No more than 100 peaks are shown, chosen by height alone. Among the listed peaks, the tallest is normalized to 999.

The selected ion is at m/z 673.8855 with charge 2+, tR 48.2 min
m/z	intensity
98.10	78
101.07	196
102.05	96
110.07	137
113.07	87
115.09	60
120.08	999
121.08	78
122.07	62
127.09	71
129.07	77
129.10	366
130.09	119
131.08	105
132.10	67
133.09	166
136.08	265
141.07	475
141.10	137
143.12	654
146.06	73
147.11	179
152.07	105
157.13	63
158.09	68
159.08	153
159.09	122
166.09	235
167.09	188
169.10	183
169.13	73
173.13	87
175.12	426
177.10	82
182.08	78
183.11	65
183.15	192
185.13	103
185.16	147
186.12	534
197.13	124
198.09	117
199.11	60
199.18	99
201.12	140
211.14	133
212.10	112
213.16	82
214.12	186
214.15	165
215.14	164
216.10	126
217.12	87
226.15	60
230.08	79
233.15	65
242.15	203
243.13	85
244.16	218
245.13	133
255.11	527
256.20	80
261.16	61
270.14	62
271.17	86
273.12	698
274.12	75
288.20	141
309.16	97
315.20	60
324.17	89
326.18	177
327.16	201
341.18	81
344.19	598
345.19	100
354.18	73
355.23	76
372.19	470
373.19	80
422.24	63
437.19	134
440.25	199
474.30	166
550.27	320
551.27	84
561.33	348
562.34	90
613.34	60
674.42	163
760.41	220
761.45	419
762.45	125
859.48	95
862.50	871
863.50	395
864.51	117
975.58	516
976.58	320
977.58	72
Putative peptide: GTNVITSLSSVLR
P(correct): 99%
Modifications: none
Formula: C57H103N17O20
Matched intensity: 41%
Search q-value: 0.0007
Precursor neutral mass: 1345.756 Da
Residues whose order the peaks leave open: G1-T2, S7-L8, S10-V11
Peak labels: {"131.08": "a2", "141.07": "b2-H2O", "158.09": "y1-NH3", "159.08": "b2", "175.12": "y1", "245.13": "a3", "255.11": "b3-H2O", "271.17": "y2-NH3", "273.12": "b3", "274.12": "b3 M+1", "288.20": "y2", "344.19": "a4", "345.19": "a4 M+1", "354.18": "b4-H2O", "372.19": "b4", "373.19": "b4 M+1", "474.30": "y4", "561.33": "y5", "562.34": "y5 M+1", "761.45": "y7", "762.45": "y7 M+1", "862.50": "y8", "863.50": "y8 M+1", "864.51": "y8 M+2", "975.58": "y9", "976.58": "y9 M+1", "977.58": "y9 M+2"}

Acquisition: Experimental condition: genotype: wild type. The protease here was trypsin. Peptides were fragmented with HCD.